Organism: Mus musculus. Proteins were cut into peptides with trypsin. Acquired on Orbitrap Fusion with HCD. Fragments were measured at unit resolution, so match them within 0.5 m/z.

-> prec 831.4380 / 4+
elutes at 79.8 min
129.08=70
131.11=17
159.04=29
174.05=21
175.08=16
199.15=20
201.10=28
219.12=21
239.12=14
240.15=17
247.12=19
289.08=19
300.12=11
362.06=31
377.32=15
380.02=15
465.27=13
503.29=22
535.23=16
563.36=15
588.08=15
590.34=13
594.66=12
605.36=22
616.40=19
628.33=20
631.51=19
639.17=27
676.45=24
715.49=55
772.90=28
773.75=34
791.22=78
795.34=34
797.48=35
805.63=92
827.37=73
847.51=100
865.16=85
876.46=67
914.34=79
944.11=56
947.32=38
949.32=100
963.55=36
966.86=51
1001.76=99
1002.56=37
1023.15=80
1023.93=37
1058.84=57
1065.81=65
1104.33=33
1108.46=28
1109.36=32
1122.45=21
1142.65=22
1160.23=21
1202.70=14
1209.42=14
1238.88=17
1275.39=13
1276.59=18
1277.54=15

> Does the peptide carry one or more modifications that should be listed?
No modification to report.

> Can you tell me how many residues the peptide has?
A total of 28 residues.

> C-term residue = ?
Arginine, i.e. R.

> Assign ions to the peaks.
563.36 is y4, 676.45 is y5, 805.63 is y6, 876.46 is y7, 1023.15 is y26+++, 1065.81 is y27+++, 129.08 is b2++, 628.33 is b5, 1109.36 is b9, 797.48 is b13++, 947.32 is b16++, 1160.23 is b20++, 289.08 is y2-NH3, 239.12 is b2-H2O, 240.15 is b2-NH3

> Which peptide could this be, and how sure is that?
  KQLEETQHDKDQLVVTIEALKAELEQMR: confident

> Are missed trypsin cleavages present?
3, on the C-terminal side of K1, K10 and K21.